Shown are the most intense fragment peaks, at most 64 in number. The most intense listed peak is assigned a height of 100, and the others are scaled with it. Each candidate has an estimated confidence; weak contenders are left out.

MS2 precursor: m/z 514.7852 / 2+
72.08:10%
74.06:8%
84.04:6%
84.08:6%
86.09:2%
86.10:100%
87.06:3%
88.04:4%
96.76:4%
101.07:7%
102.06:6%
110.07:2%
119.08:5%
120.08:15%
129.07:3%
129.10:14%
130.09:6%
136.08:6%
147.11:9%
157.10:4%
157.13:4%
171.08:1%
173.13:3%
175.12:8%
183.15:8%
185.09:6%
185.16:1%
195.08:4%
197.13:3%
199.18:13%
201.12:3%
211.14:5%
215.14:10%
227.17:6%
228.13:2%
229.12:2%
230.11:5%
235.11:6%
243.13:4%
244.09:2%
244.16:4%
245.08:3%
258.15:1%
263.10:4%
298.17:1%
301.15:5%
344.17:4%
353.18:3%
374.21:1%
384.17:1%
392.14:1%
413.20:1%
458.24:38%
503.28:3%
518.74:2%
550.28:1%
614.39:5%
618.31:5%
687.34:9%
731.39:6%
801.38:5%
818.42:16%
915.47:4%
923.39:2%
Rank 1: LPSIDQVEK
Assignment confidence: firm, 99%
Molecular formula: C45H77N11O16
Monoisotopic mass: 1027.5550 Da
Precursor error: +0.8 ppm
Backbone bonds with an ion: 6 of 8
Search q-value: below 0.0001
Measured neutral mass: 1027.556 Da
Annotated peaks: 72.08 -> imm V | 84.04 -> imm E-H2O | 84.08 -> imm K-NH3 | 86.10 -> imm L/I | 88.04 -> imm D | 101.07 -> imm Q | 102.06 -> imm E | 129.10 -> y1-H2O | 130.09 -> y1-NH3 | 147.11 -> y1 | 157.10 -> int PS-CO | 173.13 -> int SI-CO | 183.15 -> a2 | 185.09 -> int PS | 201.12 -> int SI | 211.14 -> b2 | 228.13 -> int QV | 229.12 -> int ID | 244.09 -> int DQ | 258.15 -> y2-H2O | 298.17 -> b3 | 413.20 -> int PSID | 458.24 -> y8(2+) | 503.28 -> y4 | 618.31 -> y5 | 731.39 -> y6 | 818.42 -> y7 | 915.47 -> y8

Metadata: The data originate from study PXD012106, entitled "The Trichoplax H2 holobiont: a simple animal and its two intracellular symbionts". Organism: Trichoplax sp. H2. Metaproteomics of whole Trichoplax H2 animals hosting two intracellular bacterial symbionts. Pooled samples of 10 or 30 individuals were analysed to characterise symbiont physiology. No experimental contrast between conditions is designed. The sample: material: whole animals. Protein cleavage by trypsin. Instrument = Q Exactive; fragmentation = HCD.